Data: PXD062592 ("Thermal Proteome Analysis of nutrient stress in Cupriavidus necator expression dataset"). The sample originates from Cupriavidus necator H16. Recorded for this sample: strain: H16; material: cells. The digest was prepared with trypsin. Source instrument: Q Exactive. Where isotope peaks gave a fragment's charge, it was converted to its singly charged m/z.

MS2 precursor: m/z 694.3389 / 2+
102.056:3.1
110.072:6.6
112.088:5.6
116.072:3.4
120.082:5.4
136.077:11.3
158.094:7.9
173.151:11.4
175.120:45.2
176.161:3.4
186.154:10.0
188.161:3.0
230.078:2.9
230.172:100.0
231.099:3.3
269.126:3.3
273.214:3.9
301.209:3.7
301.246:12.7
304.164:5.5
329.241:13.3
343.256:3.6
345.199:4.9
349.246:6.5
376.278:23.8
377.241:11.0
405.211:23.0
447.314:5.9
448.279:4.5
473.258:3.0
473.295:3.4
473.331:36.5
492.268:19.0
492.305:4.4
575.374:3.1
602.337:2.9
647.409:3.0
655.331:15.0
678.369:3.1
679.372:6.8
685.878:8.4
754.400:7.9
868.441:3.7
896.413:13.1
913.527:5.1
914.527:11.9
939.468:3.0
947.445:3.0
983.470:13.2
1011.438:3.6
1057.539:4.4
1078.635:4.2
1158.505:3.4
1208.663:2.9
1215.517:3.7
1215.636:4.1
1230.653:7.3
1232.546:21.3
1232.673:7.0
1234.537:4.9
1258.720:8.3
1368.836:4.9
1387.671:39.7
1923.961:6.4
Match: (tmt)-FDYVNDTER (prob. 99%)
Modifications: a TMT 6/10/11-plex tag on the N-terminus
Formula: C58[13C]4H91N14[15N]O21
Calculated monoisotopic mass: 1386.6618 Da
Share of listed intensity explained: 53%
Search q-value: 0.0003
Protein match: BON domain-containing protein (H16_A3577, Q0K5T6)
Taxon: Cupriavidus necator
Cleavage: one end was not made by the enzyme
Explained peaks:
mz,ion
102.056,immonium E
112.088,immonium R-NH3
120.082,immonium F
136.077,immonium Y
158.094,y1-NH3
175.120,y1
230.172,intact tag
304.164,y2
349.246,a1
377.241,b1
405.211,y3
492.268,b2
655.331,b3
754.400,b4
868.441,b5
896.413,y7
983.470,b6
1011.438,y8
1387.671,parent